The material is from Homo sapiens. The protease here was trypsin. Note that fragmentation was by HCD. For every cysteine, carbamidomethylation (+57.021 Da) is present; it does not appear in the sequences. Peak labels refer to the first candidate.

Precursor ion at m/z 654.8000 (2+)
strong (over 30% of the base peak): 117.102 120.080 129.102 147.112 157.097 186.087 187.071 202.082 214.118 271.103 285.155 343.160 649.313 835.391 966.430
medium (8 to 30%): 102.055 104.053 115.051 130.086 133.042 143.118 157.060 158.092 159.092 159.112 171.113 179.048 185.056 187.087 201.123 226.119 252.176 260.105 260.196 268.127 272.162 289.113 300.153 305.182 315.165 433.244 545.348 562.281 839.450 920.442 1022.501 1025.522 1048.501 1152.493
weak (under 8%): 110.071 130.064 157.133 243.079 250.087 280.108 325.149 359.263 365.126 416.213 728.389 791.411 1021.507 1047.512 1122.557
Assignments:
147.112	y1
305.182	y3
433.244	y4
562.281	y5
649.313	y6
835.391	y7
966.430	y8
1152.493	y10
157.097	b1
214.118	b2
343.160	b3
130.086	y1-NH3
201.123	y2-NH3
416.213	y4-NH3
325.149	b3-H2O
129.102	a1
315.165	a3
187.071	internal-GE
102.055	imm E
104.053	imm M
159.092	imm W
Ranked matches:
* [Carbamyl]-LGEMWSEQSAK	99%
Calculated mass: 1307.5816 Da
Backbone bonds with an ion: 9 of 10
Source protein: High mobility group protein B2 (HMGB2, P26583)
Protein positions: 129-139
Neutral mass: 1307.585 Da
Residues whose order the peaks leave open: S9-A10